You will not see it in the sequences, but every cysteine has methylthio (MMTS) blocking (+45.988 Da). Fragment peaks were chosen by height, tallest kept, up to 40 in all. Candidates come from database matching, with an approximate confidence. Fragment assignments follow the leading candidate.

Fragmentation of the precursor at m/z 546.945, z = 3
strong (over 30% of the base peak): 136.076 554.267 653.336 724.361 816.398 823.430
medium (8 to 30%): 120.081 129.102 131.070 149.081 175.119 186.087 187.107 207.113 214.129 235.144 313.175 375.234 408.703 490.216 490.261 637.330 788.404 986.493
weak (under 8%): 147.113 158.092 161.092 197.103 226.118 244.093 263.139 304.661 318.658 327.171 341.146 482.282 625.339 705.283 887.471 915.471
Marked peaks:
- y1, 175.119
- y3, 375.234
- y4, 490.261
- y5, 637.330
- y6, 724.361
- y7, 823.430
- y8, 986.493
- b2, 214.129
- b5, 554.267
- b6, 653.336
- b6++, 327.171
- b7, 816.398
- b7++, 408.703
- b8, 915.471
- y1-NH3, 158.092
- b2-NH3, 197.103
- b6-NH3++, 318.658
- a6, 625.339
- a7, 788.404
- a8, 887.471
- internal VS, 187.107
- internal PQ, 226.118
- internal VY-CO, 235.144
- internal QD, 244.093
- internal VY, 263.139
- internal PQD, 341.146
- Imm-F, 120.081
- Imm-Y, 136.076
Proposed sequence: GRPQDVYVSFDTVR, probability 0.99
Explained intensity: 86%
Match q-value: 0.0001
Measured neutral mass: 1637.813 Da

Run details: Sample organism: Marchantia polymorpha. The digestion used trypsin. The instrument was Orbitrap Exploris 480, and the fragmentation method was HCD.